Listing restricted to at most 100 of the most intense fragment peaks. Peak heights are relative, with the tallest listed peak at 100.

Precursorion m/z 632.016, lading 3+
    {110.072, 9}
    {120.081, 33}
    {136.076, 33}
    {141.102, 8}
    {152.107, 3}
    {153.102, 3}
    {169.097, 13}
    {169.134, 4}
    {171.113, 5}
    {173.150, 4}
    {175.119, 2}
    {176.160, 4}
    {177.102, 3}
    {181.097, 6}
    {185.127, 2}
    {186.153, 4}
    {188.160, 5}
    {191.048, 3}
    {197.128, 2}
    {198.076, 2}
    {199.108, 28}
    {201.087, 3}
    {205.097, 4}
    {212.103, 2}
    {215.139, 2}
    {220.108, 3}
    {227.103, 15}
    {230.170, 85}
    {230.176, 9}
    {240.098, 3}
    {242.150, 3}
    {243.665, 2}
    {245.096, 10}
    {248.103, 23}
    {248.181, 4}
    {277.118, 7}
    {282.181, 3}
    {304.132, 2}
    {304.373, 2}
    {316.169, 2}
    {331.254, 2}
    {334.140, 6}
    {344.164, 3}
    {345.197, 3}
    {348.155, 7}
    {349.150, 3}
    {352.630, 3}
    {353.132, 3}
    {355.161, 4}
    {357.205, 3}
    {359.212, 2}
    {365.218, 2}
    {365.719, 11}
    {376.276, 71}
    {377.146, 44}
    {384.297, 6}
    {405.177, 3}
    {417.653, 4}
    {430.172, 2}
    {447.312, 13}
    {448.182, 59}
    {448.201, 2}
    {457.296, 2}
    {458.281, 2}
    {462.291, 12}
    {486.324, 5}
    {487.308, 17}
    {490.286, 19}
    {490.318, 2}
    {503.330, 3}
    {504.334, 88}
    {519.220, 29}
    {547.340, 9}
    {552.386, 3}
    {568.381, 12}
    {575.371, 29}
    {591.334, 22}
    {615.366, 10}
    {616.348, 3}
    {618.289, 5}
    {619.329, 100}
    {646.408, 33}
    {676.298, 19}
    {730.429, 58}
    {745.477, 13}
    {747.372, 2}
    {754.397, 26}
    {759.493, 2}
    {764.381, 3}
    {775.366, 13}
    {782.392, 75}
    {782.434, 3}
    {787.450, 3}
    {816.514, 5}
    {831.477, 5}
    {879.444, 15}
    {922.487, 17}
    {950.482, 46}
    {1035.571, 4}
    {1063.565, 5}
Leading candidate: (tmt)-PYQ(deam)YPALTPEQK(tmt) [0.99]
PTMs: a TMT 6/10/11-plex tag on the N-terminus, deamidation on Q3 and a TMT 6/10/11-plex tag on K12; Molecular formula: C83[13C]8H138N16[15N]2O25; Calculated monoisotopic mass: 1893.0290 Da; Intensity explained: 62%; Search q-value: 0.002; Stretches of unproven order: P1-Y2, P9-E10
Peaks accounted for:
136.076	Imm-Y
141.102	PA-CO internal
169.097	PA internal
171.113	TP-CO internal
181.097	TP-H2O internal
185.127	AL internal
197.128	LT-H2O internal
199.108	TP internal
215.139	LT internal
227.103	PE internal
230.170	whole tag
282.181	PAL internal
355.161	PEQ internal
357.205	y4-NH3++
365.719	y4++
376.276	y1+
462.291	a2+
486.324	y2-H2O+
487.308	y2-NH3+
490.286	b2+
504.334	y2+
591.334	a3+
615.366	y3-H2O+
616.348	y3-NH3+
619.329	b3+
730.429	y4+
754.397	a4+
764.381	b4-H2O+
782.392	b4+
831.477	y5+
879.444	b5+
922.487	a6+
950.482	b6+
1035.571	a7+
1063.565	b7+

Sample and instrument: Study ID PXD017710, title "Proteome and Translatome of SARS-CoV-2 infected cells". The biological material was derived from Homo sapiens. Recorded for this sample: run type: fraction series; material: cells; fraction: 3. Digest: trypsin. These are HCD spectra acquired on Q Exactive HF.